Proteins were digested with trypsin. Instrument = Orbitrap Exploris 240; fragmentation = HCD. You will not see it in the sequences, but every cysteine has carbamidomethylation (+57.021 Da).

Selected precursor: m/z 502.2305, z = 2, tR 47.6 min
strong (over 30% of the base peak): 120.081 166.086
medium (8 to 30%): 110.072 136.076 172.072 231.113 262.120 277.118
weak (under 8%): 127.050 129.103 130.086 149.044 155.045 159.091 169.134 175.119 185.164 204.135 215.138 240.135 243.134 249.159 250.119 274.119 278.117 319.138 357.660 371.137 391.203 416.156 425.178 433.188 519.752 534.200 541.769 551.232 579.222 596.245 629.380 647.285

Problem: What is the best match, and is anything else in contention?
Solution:
#1 GNFNYIEF (98%)

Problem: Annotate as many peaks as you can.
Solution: 166.086: y1 | 172.072: b2 | 319.138: b3 | 433.188: b4 | 596.245: b5 | 277.118: y2-H2O | 155.045: b2-NH3 | 416.156: b4-NH3 | 579.222: b5-NH3 | 215.138: int(IE-CO) | 243.134: int(IE) | 262.120: int(NF) | 120.081: immonium F | 136.076: immonium Y